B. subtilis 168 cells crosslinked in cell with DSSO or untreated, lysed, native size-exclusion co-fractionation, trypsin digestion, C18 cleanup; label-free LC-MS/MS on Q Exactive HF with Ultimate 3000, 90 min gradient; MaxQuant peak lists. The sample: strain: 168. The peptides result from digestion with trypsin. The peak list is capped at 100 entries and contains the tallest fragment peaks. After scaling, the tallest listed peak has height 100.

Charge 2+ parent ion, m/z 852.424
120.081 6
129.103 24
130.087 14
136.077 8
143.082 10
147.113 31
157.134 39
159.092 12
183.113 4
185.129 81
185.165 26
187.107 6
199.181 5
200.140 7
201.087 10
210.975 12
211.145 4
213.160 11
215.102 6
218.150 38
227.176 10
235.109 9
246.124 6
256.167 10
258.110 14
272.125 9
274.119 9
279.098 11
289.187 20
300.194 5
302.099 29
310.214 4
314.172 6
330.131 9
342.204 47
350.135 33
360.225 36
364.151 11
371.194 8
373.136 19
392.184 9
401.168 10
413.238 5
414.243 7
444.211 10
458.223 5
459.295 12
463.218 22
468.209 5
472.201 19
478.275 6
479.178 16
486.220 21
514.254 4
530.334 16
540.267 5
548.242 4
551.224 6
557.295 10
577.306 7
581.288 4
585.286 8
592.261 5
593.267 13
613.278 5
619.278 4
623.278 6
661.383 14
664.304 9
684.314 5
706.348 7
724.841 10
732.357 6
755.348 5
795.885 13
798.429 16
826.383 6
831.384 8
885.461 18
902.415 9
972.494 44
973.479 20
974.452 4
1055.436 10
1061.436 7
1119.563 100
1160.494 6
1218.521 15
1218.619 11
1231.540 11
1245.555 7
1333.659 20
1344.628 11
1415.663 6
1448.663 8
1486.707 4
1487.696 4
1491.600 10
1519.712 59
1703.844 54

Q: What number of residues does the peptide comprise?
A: 17 residues long.

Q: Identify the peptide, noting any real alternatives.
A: IAADDVFSSHMAVAAAK
Conf.: secure

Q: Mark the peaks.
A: 147.113 [y1], 218.150 [y2], 289.187 [y3], 360.225 [y4], 459.295 [y5], 530.334 [y6], 798.429 [y8], 885.461 [y9], 972.494 [y10], 1119.563 [y11], 1218.619 [y12], 1333.659 [y13], 724.841 [y14(2+)], 1519.712 [y15], 795.885 [y16(2+)], 185.129 [b2], 256.167 [b3], 371.194 [b4], 486.220 [b5], 585.286 [b6], 732.357 [b7], 1245.555 [b12], 623.278 [b12(2+)], 1344.628 [b13], 1415.663 [b14], 1486.707 [b15], 129.103 [y1-18], 130.087 [y1-17], 200.140 [y2-18], 468.209 [b5-18], 157.134 [a2], 458.223 [a5], 557.295 [a6], 1703.844 [prec], 143.082 [int. AA], 187.107 [int. DV-28], 215.102 [int. DV], 235.109 [int. FS], 258.110 [int. AAD], 302.099 [int. ADD], 330.131 [int. DDV], 373.136 [int. AADD], 401.168 [int. ADDV], 120.081 [immonium F]

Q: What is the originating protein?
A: Beta-ketoacyl-[acyl-carrier-protein] synthase III 1 (fabHA, O34746), residues 44 to 60.

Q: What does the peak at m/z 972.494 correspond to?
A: Identity of m/z 972.494: y10 - the last 10 residues (SSHMAVAAAK), charge 1+.